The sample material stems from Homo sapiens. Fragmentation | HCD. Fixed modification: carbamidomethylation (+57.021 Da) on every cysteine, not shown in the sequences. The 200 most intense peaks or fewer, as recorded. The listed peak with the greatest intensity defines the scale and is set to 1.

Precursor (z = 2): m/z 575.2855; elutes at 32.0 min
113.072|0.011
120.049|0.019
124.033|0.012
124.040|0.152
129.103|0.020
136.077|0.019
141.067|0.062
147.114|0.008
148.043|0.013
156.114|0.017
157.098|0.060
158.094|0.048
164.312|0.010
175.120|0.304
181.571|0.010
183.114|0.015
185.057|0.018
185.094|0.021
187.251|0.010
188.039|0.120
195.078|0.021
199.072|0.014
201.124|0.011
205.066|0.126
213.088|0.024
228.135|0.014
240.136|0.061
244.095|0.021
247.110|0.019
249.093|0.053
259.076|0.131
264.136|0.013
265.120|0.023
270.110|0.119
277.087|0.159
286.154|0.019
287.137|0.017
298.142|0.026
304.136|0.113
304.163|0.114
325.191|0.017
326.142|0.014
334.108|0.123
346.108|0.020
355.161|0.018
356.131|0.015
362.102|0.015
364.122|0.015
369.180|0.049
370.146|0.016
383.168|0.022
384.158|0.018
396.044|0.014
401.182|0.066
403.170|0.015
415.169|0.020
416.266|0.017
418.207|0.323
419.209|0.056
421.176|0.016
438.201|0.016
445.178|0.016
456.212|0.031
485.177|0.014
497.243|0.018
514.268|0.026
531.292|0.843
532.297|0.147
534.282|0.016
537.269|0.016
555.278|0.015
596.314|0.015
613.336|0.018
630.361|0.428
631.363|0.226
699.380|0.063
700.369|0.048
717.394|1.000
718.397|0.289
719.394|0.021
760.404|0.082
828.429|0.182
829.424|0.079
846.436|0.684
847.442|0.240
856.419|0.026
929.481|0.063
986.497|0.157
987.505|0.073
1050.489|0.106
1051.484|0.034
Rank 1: VGM[Oxidation]ESVLNER [99%]
Mods: oxidation on M3; Mass error: +6.0 ppm; Share of listed intensity explained: 83%; Bonds covered: 9 of 9; Source protein: Adhesion G protein-coupled receptor E1 (ADGRE1, Q14246); Protein positions: 484-493; Order not fixed by the main ion series: none
Annotation: 717.394 = y6+, 531.292 = y4+, 846.436 = y7+, 630.361 = y5+, 418.207 = y3+, 175.120 = y1+, 718.397 = y6+ M+1, 847.442 = y7+ M+1, 631.363 = y5+ M+1, 828.429 = y7-H2O+, 277.087 = int(M[Oxidation]E), 986.497 = y9-CH4SO+, 532.297 = y4+ M+1, 259.076 = int(M[Oxidation]E-H2O), 205.066 = int(GM[Oxidation]), 334.108 = int(GM[Oxidation]E), 304.163 = y2+, 304.136 = b3+, 1050.489 = y9+, 987.505 = y9-CH4SO+ M+1, 401.182 = y3-NH3+, 699.380 = y6-H2O+, 240.136 = b3-CH4SO+, 157.098 = b2+, 419.209 = y3+ M+1, 249.093 = int(M[Oxidation]E-CO), 369.180 = b4-CH4SO+, 700.369 = y6-NH3+, 158.094 = y1-NH3+, 1051.484 = y9+ M+1, 456.212 = b5-CH4SO+, 514.268 = y4-NH3+, 719.394 = y6+ M+2, 244.095 = int(NE), 129.103 = a2+, 415.169 = b4-H2O+, 346.108 = int(M[Oxidation]ES-H2O), 286.154 = y2-H2O+, 497.243 = y8++, 613.336 = y5-NH3+, 287.137 = y2-NH3+, 555.278 = b6-CH4SO+, 364.122 = int(M[Oxidation]ES), 228.135 = int(LN)